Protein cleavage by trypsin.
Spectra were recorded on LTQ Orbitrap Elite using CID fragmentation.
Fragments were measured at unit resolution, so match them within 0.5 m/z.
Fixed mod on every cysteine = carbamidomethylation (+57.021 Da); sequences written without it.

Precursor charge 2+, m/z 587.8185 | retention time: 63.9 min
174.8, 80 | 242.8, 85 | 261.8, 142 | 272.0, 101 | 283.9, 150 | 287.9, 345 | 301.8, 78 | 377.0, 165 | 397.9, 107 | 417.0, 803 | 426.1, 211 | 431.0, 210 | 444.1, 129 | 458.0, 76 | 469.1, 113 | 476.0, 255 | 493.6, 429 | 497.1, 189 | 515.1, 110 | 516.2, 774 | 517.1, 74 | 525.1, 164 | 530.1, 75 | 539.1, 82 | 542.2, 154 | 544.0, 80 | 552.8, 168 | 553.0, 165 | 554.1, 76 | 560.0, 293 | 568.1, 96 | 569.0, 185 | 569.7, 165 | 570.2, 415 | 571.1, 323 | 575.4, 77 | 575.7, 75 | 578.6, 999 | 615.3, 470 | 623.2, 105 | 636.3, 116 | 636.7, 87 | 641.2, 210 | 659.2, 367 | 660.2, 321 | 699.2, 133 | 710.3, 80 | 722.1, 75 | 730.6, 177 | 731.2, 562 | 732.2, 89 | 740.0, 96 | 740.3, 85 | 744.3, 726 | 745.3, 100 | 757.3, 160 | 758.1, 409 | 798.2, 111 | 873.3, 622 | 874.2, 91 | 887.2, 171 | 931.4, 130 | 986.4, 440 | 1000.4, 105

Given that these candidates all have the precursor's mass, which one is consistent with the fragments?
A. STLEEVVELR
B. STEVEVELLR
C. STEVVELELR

Which one? A, STLEEVVELR.

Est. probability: 99%
Fragment matches:
- y1, 174.8
- y2, 287.9
- b3, 301.8
- y3, 417.0
- b4, 431.0
- y8++, 493.6
- y4, 516.2
- y4 13C, 517.1
- b5-H2O, 542.2
- b5, 560.0
- precursor-H2O++, 578.6
- y5, 615.3
- b6-H2O, 641.2
- b6, 659.2
- b7-H2O, 740.3
- y6, 744.3
- y6 13C, 745.3
- y7, 873.3
- y7 13C, 874.2
- b8, 887.2
- y8, 986.4
- b9, 1000.4